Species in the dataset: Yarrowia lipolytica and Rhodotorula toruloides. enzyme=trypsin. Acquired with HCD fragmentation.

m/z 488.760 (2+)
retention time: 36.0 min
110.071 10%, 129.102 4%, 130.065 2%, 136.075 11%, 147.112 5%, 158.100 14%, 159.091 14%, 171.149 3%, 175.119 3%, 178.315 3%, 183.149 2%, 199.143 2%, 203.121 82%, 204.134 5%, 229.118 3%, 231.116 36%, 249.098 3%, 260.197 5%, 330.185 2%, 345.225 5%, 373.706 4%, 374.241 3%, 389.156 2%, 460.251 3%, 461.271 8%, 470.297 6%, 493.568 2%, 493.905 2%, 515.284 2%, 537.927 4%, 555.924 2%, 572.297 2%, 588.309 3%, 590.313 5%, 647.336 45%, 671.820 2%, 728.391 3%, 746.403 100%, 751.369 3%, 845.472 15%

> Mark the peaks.
147.112 [y1 +K] | 204.134 [y2 +G] | 374.241 [y4 +GL] | 461.271 [y5 +S] | 590.313 [y6 +E] | 647.336 [y7 +G] | 746.403 [y8 +V] | 373.706 [y8(2+)] | 845.472 [y9 +V] | 231.116 [b2 +MV] | 330.185 [b3 +V] | 129.102 [y1-H2O] | 728.391 [y8-H2O] | 203.121 [a2] | 171.149 [int. VV-CO] | 199.143 [int. VV]

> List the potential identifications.
MVVGESGLGK
Estimated confidence: 99%

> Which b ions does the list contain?
b2 and b3.

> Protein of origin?
Septin-type G domain-containing protein (AAT19DRAFT_16805, A0A2T0A4E0, Rhodotorula toruloides), residues 27 to 36 (not unique: other genes encoding it, 5).

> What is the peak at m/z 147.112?
The annotation at m/z 147.112 is y1, which stands for the last residue (K), charge 1+.